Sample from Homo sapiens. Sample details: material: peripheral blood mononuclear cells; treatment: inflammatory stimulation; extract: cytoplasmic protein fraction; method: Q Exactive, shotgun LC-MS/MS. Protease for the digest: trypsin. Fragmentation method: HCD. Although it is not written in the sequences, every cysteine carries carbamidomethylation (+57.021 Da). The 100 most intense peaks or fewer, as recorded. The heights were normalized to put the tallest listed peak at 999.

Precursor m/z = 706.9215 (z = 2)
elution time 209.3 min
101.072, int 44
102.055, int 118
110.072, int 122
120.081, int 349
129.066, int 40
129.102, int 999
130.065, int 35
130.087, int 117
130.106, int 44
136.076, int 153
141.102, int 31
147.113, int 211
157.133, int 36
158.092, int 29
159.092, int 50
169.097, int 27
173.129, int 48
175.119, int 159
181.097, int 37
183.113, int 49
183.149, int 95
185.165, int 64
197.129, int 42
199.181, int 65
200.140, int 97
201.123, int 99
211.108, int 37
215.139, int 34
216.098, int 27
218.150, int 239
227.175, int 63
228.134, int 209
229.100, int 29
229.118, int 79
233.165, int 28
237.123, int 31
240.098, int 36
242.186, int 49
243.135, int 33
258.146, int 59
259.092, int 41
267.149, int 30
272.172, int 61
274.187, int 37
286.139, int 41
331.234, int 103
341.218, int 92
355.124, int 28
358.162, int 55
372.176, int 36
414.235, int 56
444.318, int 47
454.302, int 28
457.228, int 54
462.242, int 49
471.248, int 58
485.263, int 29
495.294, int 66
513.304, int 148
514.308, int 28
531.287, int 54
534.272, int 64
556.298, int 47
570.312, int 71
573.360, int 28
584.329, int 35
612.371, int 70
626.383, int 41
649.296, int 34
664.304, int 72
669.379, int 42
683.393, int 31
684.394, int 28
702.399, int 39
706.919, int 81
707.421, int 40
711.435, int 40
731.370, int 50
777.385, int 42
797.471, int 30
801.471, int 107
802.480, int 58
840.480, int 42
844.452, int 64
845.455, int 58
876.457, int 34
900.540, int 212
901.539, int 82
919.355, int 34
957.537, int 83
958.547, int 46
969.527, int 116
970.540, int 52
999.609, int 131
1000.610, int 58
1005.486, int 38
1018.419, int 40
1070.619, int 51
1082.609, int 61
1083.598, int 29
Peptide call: N[Deamidated]GLKVVVEELLAK - 0.99
Modifications: deamidation on N1; Formula: C64H113N15O20; Error: -0.1 ppm; Bonds covered: 10 of 12; Species: Homo sapiens
Peak identities: 102.055 (imm. E); 129.102 (y1-H2O+); 130.087 (y1-NH3+); 130.106 (y1-H2O+ 13C); 147.113 (y1+); 200.140 (y2-H2O+); 201.123 (y2-NH3+); 218.150 (y2+); 258.146 (a3+); 286.139 (b3+); 331.234 (y3+); 358.162 (int VEE); 372.176 (int EEL); 414.235 (b4+); 444.318 (y4+); 457.228 (int VVEE); 471.248 (int VEEL); 485.263 (b9++); 495.294 (b5-H2O+); 513.304 (b5+); 514.308 (b5+ 13C); 573.360 (y5+); 612.371 (b6+); 702.399 (y6+); 706.919 (p++); 707.421 (p++ 13C); 711.435 (b7+); 801.471 (y7+); 802.480 (y7+ 13C); 840.480 (b8+); 900.540 (y8+); 901.539 (y8+ 13C); 969.527 (b9+); 999.609 (y9+); 1000.610 (y9+ 13C); 1082.609 (b10+)